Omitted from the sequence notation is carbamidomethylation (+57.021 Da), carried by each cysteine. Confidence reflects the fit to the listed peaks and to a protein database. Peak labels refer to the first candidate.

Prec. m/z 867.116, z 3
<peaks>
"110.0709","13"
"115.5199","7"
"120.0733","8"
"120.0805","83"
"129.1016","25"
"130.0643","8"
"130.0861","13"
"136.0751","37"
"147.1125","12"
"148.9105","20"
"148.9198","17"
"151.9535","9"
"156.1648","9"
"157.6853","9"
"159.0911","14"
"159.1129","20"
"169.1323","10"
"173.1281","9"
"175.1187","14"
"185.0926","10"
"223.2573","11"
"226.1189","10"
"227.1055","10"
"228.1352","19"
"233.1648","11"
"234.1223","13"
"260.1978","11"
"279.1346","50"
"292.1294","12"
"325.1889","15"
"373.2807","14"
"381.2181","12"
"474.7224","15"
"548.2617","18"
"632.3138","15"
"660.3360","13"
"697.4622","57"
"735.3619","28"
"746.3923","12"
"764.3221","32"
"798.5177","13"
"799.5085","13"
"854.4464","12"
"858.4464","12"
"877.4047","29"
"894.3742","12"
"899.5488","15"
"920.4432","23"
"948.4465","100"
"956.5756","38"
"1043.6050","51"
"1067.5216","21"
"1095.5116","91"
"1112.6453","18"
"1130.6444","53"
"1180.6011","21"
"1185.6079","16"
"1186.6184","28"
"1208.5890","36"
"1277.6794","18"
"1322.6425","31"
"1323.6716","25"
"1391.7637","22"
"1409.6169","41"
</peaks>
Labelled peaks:
imm F: 120.0805
y1-H2O: 129.1016
y1-NH3: 130.0861
y1: 147.1125
int. PQ: 226.1189
int. LN: 228.1352
y2: 260.1978
int. PQV: 325.1889
y3: 373.2807
b8²⁺: 474.7224
b9²⁺: 548.2617
y6: 697.4622
b12²⁺: 735.3619
b6: 764.3221
y7: 798.5177
b7: 877.4047
y8: 899.5488
a8: 920.4432
b8: 948.4465
y9: 956.5756
y10: 1043.6050
a9: 1067.5216
b9: 1095.5116
y11-H2O: 1112.6453
y11: 1130.6444
a10: 1180.6011
b10: 1208.5890
b11: 1322.6425
y13: 1391.7637
Interpretation: ERTDFDIAFLNFSSGTTPQVLLK - 99%
Mods: none
Chemical formula: C118H183N29O37
Theoretical neutral mass: 2598.3330 Da
Explained intensity: 62%
Cleavages seen: 15 of 22
Stretches of unproven order: E1-D6, P18-V20

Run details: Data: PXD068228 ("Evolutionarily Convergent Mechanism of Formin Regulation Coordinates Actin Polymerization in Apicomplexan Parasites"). Material from Toxoplasma gondii ME49 was analysed. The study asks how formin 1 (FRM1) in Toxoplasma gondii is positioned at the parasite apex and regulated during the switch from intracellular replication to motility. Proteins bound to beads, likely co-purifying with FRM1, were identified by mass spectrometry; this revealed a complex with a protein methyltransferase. Experimental condition: strain: ME49; extract: in-gel tryptic digest. The sample was digested using trypsin. The data come from Orbitrap Eclipse.